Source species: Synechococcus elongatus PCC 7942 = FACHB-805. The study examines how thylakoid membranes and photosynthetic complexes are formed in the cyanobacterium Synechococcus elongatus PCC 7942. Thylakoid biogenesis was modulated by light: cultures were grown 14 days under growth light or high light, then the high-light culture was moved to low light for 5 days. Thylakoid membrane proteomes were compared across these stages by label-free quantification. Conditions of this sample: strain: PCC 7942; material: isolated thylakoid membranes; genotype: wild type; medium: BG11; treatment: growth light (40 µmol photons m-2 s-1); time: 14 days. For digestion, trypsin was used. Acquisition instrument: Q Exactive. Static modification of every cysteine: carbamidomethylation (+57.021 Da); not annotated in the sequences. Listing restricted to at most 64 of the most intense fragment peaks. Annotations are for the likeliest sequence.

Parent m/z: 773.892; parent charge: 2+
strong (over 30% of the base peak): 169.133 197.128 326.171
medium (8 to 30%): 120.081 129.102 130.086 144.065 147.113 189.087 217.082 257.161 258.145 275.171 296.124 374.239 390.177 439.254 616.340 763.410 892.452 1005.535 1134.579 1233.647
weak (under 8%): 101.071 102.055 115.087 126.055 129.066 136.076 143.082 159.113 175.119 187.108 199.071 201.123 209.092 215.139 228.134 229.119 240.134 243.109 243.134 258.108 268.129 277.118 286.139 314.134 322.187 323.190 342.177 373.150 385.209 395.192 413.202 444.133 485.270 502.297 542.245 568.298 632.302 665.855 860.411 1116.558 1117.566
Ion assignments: 147.113 -> y1, 275.171 -> y2, 374.239 -> y3, 502.297 -> y4, 616.340 -> y5, 763.410 -> y6, 892.452 -> y7, 1005.535 -> y8, 1134.579 -> y9, 1233.647 -> y10, 665.855 -> y11²⁺, 217.082 -> b2, 314.134 -> b3, 413.202 -> b4, 542.245 -> b5, 129.102 -> y1-H2O, 130.086 -> y1-NH3, 257.161 -> y2-H2O, 258.145 -> y2-NH3, 485.270 -> y4-NH3, 1116.558 -> y9-H2O, 199.071 -> b2-H2O, 296.124 -> b3-H2O, 395.192 -> b4-H2O, 189.087 -> a2, 286.139 -> a3, 385.209 -> a4, 169.133 -> PV-CO internal, 197.128 -> PV internal, 201.123 -> VE-CO internal, 215.139 -> EL-CO internal, 228.134 -> QV internal, 229.119 -> VE internal, 243.109 -> NQ internal, 243.134 -> EL internal, 277.118 -> EF internal, 326.171 -> PVE internal, 342.177 -> NQV internal, 390.177 -> FNQ internal, 439.254 -> PVEL internal, 568.298 -> PVELE internal, 101.071 -> immonium Q, 102.055 -> immonium E, 120.081 -> immonium F, 1117.566 -> y9-H2O iso1
Candidate peptides:
1. DTPVELEFNQVQK (confidence 99%)
Modifications: none | Formula: C68H107N17O24 | Backbone bonds with an ion: 11 of 12 | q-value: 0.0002 | Measured neutral mass: 1545.769 Da | Order not shown by the fragments: D1-T2